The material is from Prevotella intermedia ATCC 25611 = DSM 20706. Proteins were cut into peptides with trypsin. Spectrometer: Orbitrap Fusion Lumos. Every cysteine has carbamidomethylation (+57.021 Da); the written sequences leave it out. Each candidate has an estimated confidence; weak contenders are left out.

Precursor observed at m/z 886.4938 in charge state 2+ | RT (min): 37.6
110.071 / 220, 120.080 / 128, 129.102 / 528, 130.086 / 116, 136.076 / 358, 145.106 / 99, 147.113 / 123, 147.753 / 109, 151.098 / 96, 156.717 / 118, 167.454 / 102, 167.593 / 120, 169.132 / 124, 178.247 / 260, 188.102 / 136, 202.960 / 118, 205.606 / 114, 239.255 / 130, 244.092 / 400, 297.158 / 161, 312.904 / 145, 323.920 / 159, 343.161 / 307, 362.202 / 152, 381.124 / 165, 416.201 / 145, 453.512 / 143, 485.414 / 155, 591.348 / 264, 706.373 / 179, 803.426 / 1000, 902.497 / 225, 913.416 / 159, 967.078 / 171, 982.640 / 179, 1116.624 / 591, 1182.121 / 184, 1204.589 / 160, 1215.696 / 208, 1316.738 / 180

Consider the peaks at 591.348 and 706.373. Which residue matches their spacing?
Taking the difference yields 115.025, in agreement with asparagine (N) with deamidation, residue mass 115.027.

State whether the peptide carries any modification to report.
Yes. To be listed: deamidation on N11.

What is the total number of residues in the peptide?
The peptide has 16 residues.

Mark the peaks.
147.113 y1 +K; 362.202 y3 +NT; 591.348 y5 +KT; 706.373 y6 +N(+0.98); 803.426 y7 +P; 902.497 y8 +V; 1116.624 y10 +TI; 1215.696 y11 +V; 1316.738 y12 +T; 244.092 b2 +EN; 343.161 b3 +V; 129.102 y1-H2O; 130.086 y1-NH3

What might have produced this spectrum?
1. ENVLTVTIVPN(+0.98)KTNTK, probability 98%

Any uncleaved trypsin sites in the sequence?
The sequence shows 1: after K12.

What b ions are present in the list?
b2 and b3.